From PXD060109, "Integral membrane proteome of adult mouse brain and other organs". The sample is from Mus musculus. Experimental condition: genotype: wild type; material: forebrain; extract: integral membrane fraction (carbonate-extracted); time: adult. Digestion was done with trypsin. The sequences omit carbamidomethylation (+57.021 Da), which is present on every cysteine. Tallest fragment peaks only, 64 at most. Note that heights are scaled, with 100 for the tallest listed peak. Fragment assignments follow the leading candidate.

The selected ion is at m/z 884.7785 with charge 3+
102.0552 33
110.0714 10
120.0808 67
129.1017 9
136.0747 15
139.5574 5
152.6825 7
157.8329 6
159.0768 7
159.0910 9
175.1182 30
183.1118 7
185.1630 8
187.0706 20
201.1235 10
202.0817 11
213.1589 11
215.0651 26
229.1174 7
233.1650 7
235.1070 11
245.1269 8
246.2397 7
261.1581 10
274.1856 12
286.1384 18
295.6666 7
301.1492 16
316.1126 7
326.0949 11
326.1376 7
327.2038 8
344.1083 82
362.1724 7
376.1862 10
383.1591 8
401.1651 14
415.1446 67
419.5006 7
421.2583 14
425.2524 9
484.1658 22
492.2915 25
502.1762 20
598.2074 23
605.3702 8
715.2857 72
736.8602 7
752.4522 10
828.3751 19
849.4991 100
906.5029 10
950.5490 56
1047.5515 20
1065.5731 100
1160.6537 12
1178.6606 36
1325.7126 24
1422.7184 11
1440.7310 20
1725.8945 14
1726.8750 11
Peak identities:
| m/z | ion |
|---|---|
| 175.1182 | y1 |
| 274.1856 | y2 |
| 421.2583 | y3 |
| 492.2915 | y4 |
| 605.3702 | y5 |
| 752.4522 | y6 |
| 849.4991 | y7 |
| 425.2524 | y7²⁺ |
| 950.5490 | y8 |
| 1065.5731 | y9 |
| 1178.6606 | y10 |
| 1325.7126 | y11 |
| 1440.7310 | y12 |
| 1725.8945 | y15 |
| 215.0651 | b2 |
| 344.1083 | b3 |
| 415.1446 | b4 |
| 502.1762 | b5 |
| 715.2857 | b7 |
| 828.3751 | b8 |
| 1047.5515 | y9-H2O |
| 1160.6537 | y10-H2O |
| 1422.7184 | y12-H2O |
| 326.0949 | b3-H2O |
| 484.1658 | b5-H2O |
| 598.2074 | b6-H2O |
| 187.0706 | a2 |
| 316.1126 | a3 |
| 159.0768 | internal-AS |
| 185.1630 | internal-VL-CO |
| 201.1235 | internal-EV-CO |
| 202.0817 | internal-SN |
| 213.1589 | internal-VL |
| 229.1174 | internal-EV |
| 233.1650 | internal-FL-CO |
| 245.1269 | internal-PF |
| 261.1581 | internal-FL |
| 286.1384 | internal-VGE |
| 301.1492 | internal-SNV |
| 327.2038 | internal-NVL |
| 362.1724 | internal-VDF |
| 376.1862 | internal-DFL |
| 401.1651 | internal-GEVD |
| 102.0552 | Imm-E |
| 120.0808 | Imm-F |
Top hit: (fo)-DAEASNVLVGEVDFLDTPFIAFVR (prob. 90%)
PTMs: formylation on the N-terminus
Monoisotopic mass: 2651.3119 Da
Mass error: +0.7 ppm
Bonds covered: 19 of 23
Protein: Electrogenic sodium bicarbonate cotransporter 1 (Slc4a4, O88343)
Protein positions: 281-304
Measured neutral mass: 2651.314 Da